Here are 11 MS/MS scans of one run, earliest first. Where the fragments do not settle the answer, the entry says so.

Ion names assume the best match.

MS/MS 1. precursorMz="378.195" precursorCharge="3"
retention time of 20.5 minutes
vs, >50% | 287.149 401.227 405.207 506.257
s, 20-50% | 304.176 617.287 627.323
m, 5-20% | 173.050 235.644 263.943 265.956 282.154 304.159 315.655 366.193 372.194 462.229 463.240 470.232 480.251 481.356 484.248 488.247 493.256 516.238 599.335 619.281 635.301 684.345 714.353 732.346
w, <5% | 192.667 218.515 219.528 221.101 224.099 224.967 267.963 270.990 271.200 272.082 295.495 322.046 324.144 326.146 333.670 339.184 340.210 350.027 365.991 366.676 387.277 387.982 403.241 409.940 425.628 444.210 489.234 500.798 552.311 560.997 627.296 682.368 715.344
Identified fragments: [(287.149, "b(2)-NH3"), (304.159, "y(2)"), (304.176, "b(2)"), (366.676, "y(6) 2+"), (372.194, "prec-H2O 3+"), (401.227, "b(3)"), (405.207, "y(3)"), (480.251, "int. RPPE"), (484.248, "y(8)-H2O 2+"), (488.247, "y(4)-H2O"), (489.234, "y(4)-NH3"), (493.256, "y(8) 2+"), (506.257, "y(4)"), (617.287, "y(5)-H2O"), (627.323, "b(5)"), (635.301, "y(5)"), (714.353, "y(6)-H2O"), (732.346, "y(6)")]
Suggested sequence: FRPPETTER
Match probability: 99%
Close rivals: n/a
PTMs: none
Calculated monoisotopic mass: 1131.5673 Da

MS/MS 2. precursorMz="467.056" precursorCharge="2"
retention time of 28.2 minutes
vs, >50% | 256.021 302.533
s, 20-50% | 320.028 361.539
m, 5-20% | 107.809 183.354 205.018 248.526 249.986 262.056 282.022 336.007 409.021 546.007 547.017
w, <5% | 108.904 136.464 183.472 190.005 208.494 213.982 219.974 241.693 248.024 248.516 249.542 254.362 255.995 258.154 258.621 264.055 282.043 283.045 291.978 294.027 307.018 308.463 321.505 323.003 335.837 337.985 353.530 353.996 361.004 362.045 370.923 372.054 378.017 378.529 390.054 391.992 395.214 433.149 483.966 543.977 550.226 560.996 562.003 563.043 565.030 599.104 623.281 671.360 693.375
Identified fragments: -
Suggested sequence: not identified

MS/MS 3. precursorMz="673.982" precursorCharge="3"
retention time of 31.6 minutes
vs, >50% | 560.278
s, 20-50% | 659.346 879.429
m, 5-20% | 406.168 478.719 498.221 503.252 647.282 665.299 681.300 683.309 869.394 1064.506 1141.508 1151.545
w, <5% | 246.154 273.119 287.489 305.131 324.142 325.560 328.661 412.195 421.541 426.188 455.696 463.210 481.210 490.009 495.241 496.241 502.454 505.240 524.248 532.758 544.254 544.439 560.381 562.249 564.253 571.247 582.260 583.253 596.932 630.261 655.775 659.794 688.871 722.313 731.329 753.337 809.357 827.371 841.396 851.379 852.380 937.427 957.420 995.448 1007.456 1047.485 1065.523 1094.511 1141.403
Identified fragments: -
Suggested sequence: unassigned

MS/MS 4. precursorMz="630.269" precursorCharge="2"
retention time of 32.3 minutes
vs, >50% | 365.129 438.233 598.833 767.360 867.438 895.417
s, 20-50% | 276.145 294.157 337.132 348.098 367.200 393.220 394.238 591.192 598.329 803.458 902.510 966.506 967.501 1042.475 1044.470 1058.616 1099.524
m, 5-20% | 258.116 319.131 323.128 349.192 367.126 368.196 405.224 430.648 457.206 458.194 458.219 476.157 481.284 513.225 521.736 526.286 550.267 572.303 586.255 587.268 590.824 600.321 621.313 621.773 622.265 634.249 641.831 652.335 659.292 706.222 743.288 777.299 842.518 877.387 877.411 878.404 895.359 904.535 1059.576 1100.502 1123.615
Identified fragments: [(337.132, "a(3)"), (365.129, "b(3)"), (367.200, "y(3)"), (438.233, "y(4)"), (476.157, "b(4)-NH3"), (513.225, "y(9)-NH3 2+"), (521.736, "y(9) 2+"), (550.267, "y(10) 2+"), (591.192, "b(5)-NH3"), (652.335, "y(6)"), (706.222, "b(6)-NH3"), (767.360, "y(7)"), (877.411, "y(8)-H2O"), (878.404, "y(8)-NH3"), (895.417, "y(8)"), (1042.475, "y(9)"), (1099.524, "y(10)")]
Suggested sequence: C(cam)GFQDDVAYGK
Match probability: 99%
Close rivals: n/a
PTMs: carbamidomethylation on C1
Calculated monoisotopic mass: 1258.5288 Da

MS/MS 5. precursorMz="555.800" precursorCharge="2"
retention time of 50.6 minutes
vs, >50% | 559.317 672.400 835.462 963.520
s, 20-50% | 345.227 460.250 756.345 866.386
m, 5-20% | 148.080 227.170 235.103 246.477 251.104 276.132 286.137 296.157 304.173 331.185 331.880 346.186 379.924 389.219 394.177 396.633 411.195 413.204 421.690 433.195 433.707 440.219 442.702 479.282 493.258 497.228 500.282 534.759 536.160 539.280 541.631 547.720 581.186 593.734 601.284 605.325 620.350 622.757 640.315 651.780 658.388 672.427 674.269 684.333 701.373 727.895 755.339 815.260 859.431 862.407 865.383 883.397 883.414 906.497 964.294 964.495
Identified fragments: [(276.132, "b(3)"), (286.137, "int. DGL"), (460.250, "y(4)"), (559.317, "y(5)"), (672.400, "y(6)"), (835.462, "y(7)"), (906.497, "y(8)"), (963.520, "y(9)")]
Suggested sequence: FGAYIVDGLR
Match probability: 99%
Close rivals: n/a
PTMs: none
Calculated monoisotopic mass: 1109.5869 Da

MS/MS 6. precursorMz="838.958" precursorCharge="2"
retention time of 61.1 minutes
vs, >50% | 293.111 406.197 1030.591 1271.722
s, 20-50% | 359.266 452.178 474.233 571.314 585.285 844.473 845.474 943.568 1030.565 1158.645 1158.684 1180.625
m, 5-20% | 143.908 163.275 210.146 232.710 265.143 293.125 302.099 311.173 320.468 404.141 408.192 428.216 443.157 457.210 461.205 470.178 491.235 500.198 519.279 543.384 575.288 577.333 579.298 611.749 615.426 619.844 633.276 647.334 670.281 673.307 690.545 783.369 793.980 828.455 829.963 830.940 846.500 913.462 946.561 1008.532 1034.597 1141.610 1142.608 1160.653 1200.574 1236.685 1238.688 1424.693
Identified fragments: [(293.111, "b(2)"), (302.099, "int. DDA"), (359.266, "y(3)"), (406.197, "b(3)"), (519.279, "b(4)"), (543.384, "y(5)"), (571.314, "y(11)-NH3 2+"), (647.334, "b(5)"), (829.963, "prec-H2O 2+"), (844.473, "y(8)"), (1030.591, "y(10)"), (1141.610, "y(11)-NH3"), (1142.608, "y(11)-NH3 M+1"), (1158.645, "y(11)"), (1271.722, "y(12)")]
Suggested sequence: YEILQSVDDAAIVIK
Match probability: 99%
Close rivals: n/a
PTMs: none
Calculated monoisotopic mass: 1675.9033 Da

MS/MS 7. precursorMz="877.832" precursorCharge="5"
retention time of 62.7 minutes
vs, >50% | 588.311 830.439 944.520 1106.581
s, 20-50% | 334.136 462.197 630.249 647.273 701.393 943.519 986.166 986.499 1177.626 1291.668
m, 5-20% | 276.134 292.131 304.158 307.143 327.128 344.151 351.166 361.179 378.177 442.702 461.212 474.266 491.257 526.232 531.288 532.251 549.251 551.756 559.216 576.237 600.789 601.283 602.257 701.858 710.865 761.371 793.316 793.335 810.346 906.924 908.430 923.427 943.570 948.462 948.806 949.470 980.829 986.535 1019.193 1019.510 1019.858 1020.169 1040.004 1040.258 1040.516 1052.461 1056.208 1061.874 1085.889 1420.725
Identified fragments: -
Suggested sequence: unknown
Seems to contain ions of: DAFQNAYLELGGLGER/2 at m/z 876.93, with b(4) 462.197, y(4) 474.266, y(5) 531.288, y(6) 588.311, y(7) 701.393, b(7) 810.346, y(8) 830.439, b(8) 923.427, y(9) 943.519, y(10) 1106.581, y(11) 1177.626, y(12) 1291.668

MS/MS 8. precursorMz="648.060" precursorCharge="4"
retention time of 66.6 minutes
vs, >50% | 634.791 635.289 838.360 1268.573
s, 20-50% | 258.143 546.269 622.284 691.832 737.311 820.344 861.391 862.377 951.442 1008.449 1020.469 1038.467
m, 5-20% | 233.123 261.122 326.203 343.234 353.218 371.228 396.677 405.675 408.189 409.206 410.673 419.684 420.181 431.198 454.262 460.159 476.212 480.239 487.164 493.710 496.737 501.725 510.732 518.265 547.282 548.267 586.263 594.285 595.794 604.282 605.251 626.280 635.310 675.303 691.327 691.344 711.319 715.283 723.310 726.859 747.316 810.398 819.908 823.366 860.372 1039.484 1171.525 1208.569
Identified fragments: [(258.143, "int. SVA"), (261.122, "int. PY"), (371.228, "int. LSVA"), (408.189, "int. PYF"), (409.206, "y(3)"), (410.673, "b(7)-H2O 2+"), (419.684, "b(7) 2+"), (431.198, "y(6) 2+"), (476.212, "b(4)-NH3"), (510.732, "b(9)-H2O 2+"), (546.269, "y(4)"), (586.263, "y(8) 2+"), (594.285, "a(5)"), (595.794, "b(11)-H2O 2+"), (604.282, "b(5)-H2O"), (605.251, "b(5)-NH3"), (622.284, "b(5)"), (626.280, "y(9)-NH3 2+"), (634.791, "y(9) 2+"), (635.289, "y(9) 2+ M+1"), (675.303, "y(5)"), (691.327, "y(10) 2+"), (723.310, "int. PYFWE"), (726.859, "y(11) 2+"), (737.311, "b(6)"), (819.908, "y(13) 2+"), (820.344, "b(7)-H2O"), (838.360, "b(7)"), (860.372, "int. PYFWEH"), (861.391, "y(6)"), (951.442, "b(8)"), (1008.449, "y(7)"), (1020.469, "b(9)-H2O"), (1038.467, "b(9)"), (1171.525, "y(8)"), (1208.569, "b(11)"), (1268.573, "y(9)")]
Suggested sequence: KYSNEDTLSVALPYFWEHFDK
Match probability: 99%
Close rivals: n/a
PTMs: none
Calculated monoisotopic mass: 2588.2224 Da

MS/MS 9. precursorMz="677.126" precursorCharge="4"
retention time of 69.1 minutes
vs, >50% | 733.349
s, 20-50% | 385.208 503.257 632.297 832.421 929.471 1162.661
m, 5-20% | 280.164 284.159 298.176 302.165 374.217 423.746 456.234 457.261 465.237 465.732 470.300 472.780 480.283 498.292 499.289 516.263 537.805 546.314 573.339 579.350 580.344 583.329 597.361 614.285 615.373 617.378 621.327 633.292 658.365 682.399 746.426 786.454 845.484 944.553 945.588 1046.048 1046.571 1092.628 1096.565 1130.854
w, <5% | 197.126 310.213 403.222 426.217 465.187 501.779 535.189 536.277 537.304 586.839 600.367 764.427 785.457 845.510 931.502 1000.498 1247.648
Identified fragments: [(280.164, "int. PVT-H2O"), (284.159, "b(3)-H2O"), (298.176, "int. PVT"), (310.213, "int. LVP"), (374.217, "y(3)"), (385.208, "b(4)-H2O"), (403.222, "b(4)"), (456.234, "y(8)-H2O 2+"), (465.237, "y(8) 2+"), (498.292, "b(5)-H2O"), (503.257, "y(4)"), (597.361, "b(6)-H2O"), (614.285, "y(5)-H2O"), (615.373, "b(6)"), (617.378, "int. PLLGVH"), (632.297, "y(5)"), (733.349, "y(6)"), (832.421, "y(7)"), (929.471, "y(8)"), (1000.498, "y(9)"), (1046.048, "y(19) 2+")]
Suggested sequence: STLTLVPLLGVHEVVFAPVTEEQAR
Match probability: 90%
Close rivals: n/a
PTMs: none
Calculated monoisotopic mass: 2704.4800 Da

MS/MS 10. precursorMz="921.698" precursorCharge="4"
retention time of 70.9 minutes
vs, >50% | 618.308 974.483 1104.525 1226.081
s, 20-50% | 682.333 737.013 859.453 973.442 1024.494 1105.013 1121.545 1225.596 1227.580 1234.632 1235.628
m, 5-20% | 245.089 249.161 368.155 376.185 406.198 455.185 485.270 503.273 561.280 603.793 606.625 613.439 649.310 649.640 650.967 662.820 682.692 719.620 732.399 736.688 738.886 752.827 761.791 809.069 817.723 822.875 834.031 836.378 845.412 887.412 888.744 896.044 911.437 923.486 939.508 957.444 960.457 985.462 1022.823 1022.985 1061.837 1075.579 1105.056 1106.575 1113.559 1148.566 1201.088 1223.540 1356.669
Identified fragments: [(376.185, "int. LFD"), (406.198, "int. YIE"), (485.270, "y(4)-H2O"), (503.273, "y(4)"), (561.280, "y(9) 2+"), (618.308, "y(5)"), (649.310, "b(16) 3+"), (649.640, "b(16) 3+ M+1"), (682.333, "y(11) 2+"), (736.688, "b(18) 3+"), (738.886, "y(12) 2+"), (836.378, "b(14)-NH3 2+"), (859.453, "y(7)"), (957.444, "y(8)-NH3"), (973.442, "b(16) 2+"), (974.483, "y(8)"), (1022.823, "b(25) 3+"), (1022.985, "b(17) 2+"), (1104.525, "b(18) 2+"), (1121.545, "y(9)"), (1201.088, "y(20)-NH3 2+"), (1225.596, "b(20) 2+"), (1234.632, "y(10)"), (1235.628, "y(10) M+1")]
Suggested sequence: IHHELNQFC(cam)SAHTLQEVYIELFDQIDENLK
Match probability: 90%
Close rivals: n/a
PTMs: carbamidomethylation on C9
Calculated monoisotopic mass: 3682.7726 Da

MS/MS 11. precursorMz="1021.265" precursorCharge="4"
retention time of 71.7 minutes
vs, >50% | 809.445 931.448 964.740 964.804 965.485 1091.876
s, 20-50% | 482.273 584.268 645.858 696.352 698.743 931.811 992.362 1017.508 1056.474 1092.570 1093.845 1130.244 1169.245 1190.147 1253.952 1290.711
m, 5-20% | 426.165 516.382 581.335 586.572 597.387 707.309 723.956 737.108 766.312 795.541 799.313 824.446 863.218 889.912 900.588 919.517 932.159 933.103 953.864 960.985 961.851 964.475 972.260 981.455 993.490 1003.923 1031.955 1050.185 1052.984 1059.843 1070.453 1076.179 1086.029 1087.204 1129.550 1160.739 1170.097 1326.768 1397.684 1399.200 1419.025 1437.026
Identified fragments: [(482.273, "int. PWVV"), (696.352, "b(6)"), (809.445, "b(7)"), (931.448, "y(25) 3+"), (964.475, "y(26) 3+"), (964.804, "y(26) 3+ M+1"), (1091.876, "y(29) 3+"), (1092.570, "b(9)"), (1170.097, "y(21) 2+"), (1290.711, "b(11)")]
Suggested sequence: LDPQELLPWVVPNNQGIAQEEALHLIDEMDLNGDKK
Match probability: 25%
Close rivals: n/a

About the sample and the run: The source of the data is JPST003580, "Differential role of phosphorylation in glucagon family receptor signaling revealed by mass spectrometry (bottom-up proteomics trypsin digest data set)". Taxonomy: Homo sapiens. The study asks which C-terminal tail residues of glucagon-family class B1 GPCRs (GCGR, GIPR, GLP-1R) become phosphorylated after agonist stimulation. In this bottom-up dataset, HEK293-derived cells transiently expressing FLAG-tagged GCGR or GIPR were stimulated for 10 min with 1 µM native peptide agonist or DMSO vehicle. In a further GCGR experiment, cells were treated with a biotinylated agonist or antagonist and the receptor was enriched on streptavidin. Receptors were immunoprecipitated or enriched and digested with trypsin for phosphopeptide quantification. The sample: strain: FreeStyle 293-F; material: cells; treatment: vehicle (DMSO); time: 10 min. Proteolysis was carried out with trypsin.